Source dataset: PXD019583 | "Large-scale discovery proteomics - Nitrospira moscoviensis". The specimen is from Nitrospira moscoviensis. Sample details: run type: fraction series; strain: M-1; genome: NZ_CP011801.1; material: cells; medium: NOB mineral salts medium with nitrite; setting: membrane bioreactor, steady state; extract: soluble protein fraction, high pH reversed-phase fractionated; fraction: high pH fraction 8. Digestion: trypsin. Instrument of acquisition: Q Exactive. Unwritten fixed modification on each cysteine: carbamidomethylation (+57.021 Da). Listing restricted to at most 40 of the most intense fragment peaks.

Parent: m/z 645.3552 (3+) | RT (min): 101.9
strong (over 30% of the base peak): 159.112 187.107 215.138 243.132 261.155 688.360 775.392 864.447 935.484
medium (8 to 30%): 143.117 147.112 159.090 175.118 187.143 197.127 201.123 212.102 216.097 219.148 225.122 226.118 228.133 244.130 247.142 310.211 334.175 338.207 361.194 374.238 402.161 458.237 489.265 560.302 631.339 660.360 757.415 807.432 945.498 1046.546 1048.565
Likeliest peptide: SVFVQTLLTGLSGAADLNK
Match confidence: 0.99
Elemental formula: C86H144N22O28
Precursor mass error: -4.3 ppm
Share of listed intensity explained: 68%
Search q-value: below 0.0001
From protein: Peptidase C14 caspase domain-containing protein (NITMOv2_3180, A0A0K2GFF4)
Position in protein: 219-237
Peak assignments: 147.112 y1 | 159.112 a2 | 187.107 b2 | 187.143 int(TL-CO) | 197.127 int(TL-H2O) | 201.123 int(LS) | 215.138 int(TL) | 216.097 int(SGA) | 219.148 int(VF-CO) | 228.133 int(VQ) | 244.130 y2-NH3 | 247.142 int(VF) | 261.155 y2 | 334.175 b3 | 374.238 y3 | 489.265 y4 | 560.302 y5 | 631.339 y6 | 688.360 y7 | 757.415 b7-H2O | 775.392 y8 | 945.498 y10 | 1046.546 y11
Apparently also in the isolation window: ELIAGFWLWR, 2+, precursor 645.85. Ions: 175.118 y1 | 243.132 b2 | 361.194 y2 | 660.360 y4 | 807.432 y5 | 864.447 y6 | 935.484 y7 | 1048.565 y8